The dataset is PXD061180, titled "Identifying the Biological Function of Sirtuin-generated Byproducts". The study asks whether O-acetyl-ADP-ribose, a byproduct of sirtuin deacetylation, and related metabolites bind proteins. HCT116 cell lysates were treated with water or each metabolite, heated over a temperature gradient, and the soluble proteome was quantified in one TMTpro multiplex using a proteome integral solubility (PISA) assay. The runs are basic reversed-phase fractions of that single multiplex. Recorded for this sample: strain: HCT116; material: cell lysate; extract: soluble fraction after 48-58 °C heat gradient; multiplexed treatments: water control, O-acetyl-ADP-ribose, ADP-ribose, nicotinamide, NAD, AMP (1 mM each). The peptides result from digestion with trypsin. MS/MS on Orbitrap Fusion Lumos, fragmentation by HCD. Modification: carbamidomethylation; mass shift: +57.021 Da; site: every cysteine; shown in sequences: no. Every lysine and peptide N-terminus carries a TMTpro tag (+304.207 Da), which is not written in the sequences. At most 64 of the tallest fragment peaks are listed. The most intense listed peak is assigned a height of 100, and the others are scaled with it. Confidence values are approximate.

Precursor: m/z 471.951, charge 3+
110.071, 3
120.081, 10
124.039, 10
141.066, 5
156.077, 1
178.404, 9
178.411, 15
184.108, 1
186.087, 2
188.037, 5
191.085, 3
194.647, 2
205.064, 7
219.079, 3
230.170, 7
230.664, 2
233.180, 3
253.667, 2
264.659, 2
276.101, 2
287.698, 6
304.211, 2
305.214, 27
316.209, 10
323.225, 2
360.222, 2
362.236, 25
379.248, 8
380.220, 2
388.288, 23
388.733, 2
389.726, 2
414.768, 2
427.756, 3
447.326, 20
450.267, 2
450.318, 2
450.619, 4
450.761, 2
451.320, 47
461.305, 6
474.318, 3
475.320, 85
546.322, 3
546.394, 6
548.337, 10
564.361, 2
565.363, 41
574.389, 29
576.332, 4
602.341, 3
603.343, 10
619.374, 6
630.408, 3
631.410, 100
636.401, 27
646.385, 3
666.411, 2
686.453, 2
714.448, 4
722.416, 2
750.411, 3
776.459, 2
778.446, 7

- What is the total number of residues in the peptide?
  The peptide has 8 residues.

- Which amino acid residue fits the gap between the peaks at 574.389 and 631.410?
  The interval measures 57.021 and matches glycine (G), residue mass 57.021.

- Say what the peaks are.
  y(1) = 451.320; y(2) = 565.363; y(3) = 636.401; b(1) = 362.236; b(2) = 461.305; b(3) = 574.389; b(4) = 631.410; b(5) = 778.446; y(2)-NH3 = 548.337; y(3)-NH3 = 619.374; y(5)-CH4SO = 776.459; b(5)-CH4SO = 714.448; a(3) = 546.394; prec-CH4SO+++ = 450.619; int AN = 186.087; int M[+15.9949]A-CO = 191.085; int GM[+15.9949] = 205.064; int M[+15.9949]A = 219.079; int GM[+15.9949]A = 276.101; whole tag = 305.214

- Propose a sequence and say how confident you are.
  GVLGM[+15.9949]ANK, 99%